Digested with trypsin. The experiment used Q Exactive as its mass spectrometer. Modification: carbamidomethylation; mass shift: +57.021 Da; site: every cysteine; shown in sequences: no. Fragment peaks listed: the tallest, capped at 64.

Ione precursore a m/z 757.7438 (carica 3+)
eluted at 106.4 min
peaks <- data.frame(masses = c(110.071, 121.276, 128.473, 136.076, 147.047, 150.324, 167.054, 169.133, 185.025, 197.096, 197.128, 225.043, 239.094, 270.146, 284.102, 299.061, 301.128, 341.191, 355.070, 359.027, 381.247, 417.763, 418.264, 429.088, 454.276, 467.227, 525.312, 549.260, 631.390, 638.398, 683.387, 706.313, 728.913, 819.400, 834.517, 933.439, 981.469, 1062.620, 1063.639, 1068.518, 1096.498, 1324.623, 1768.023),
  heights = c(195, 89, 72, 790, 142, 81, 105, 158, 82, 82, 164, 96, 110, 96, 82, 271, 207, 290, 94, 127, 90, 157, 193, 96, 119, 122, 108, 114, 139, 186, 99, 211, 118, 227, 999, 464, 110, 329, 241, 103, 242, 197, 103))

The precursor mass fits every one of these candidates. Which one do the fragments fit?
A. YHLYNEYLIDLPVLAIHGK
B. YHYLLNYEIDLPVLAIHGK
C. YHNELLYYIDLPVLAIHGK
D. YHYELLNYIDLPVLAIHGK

Chosen: D (YHYELLNYIDLPVLAIHGK). The matched b and y ions number 10 for A, 10 for B, 12 for C and 14 for D.

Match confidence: 0.99
Peak assignments:
y3 341.191
y4 454.276
y5 525.312
y6 638.398
y8 834.517
y8(2+) 417.763
y10 1062.620
b2 301.128
b5 706.313
b6 819.400
b7 933.439
b7(2+) 467.227
b8 1096.498
b10 1324.623
a8 1068.518
PV-CO internal 169.133
PV internal 197.128
PVLA internal 381.247
PVLAIH internal 631.390
imm(H) 110.071
imm(Y) 136.076